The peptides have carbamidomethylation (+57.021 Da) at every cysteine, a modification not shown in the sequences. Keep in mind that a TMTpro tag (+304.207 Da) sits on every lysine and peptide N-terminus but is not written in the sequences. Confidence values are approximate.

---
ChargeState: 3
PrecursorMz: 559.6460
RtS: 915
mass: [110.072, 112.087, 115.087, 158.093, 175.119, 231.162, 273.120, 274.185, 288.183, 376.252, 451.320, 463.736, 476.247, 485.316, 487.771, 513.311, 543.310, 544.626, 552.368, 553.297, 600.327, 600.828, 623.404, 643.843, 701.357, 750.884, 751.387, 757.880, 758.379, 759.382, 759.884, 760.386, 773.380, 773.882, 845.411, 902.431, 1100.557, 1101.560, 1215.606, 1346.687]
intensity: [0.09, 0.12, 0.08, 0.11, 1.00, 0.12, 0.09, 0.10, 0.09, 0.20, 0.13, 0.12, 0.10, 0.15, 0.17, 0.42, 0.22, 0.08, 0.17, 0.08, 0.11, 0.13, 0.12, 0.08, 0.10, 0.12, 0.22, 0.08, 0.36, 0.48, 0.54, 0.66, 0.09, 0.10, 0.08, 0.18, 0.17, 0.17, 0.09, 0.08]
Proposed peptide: AHPSNDQATK - high, 99%
Modified residues: only the fixed ones; Chemical formula: C59[13C]14H119N17[15N]4O23; Monoisotopic mass: 1675.9139 Da; Mass error: +1.4 ppm; Bonds covered: 6 of 9; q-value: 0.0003; Measured neutral mass: 1675.916 Da; Residues the ladder does not order: P3-D6
Assignments:
110.072,H immonium
376.252,b1
451.320,y1
463.736,b6^2
485.316,a2
513.311,b2
552.368,y2
623.404,y3

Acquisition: Biological source: Arabidopsis thaliana. Protease: trypsin. Instrument and fragmentation method: Q Exactive HF, HCD.